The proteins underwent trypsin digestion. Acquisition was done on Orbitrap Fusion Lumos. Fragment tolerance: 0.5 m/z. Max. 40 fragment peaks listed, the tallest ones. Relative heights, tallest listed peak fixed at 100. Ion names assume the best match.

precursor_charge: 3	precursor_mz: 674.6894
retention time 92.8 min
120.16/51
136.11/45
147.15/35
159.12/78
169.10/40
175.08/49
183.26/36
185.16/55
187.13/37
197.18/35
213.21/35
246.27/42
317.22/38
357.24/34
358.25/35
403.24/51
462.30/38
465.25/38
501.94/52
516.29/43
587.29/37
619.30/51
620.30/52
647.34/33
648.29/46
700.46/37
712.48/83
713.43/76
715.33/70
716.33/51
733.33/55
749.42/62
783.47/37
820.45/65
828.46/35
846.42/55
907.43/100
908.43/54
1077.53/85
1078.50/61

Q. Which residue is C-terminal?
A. Lysine, K.

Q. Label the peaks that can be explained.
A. 907.43 y8 | 1077.53 y10 | 159.12 imm(W) | 715.33 b7-H2O | 820.45 y7 | 749.42 y6 | 1078.50 y10 13C | 733.33 b7 | 846.42 b8 | 908.43 y8 13C | 501.94 b10++ | 648.29 y5 | 136.11 imm(Y) | 462.30 y4 | 465.25 b5-H2O | 147.15 y1

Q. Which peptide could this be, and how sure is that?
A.
  QAVSPYSIVGLSATWDVTK (high, 99%)

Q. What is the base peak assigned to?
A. m/z 907.43 = y8; the last 8 residues (SATWDVTK), charge 1+.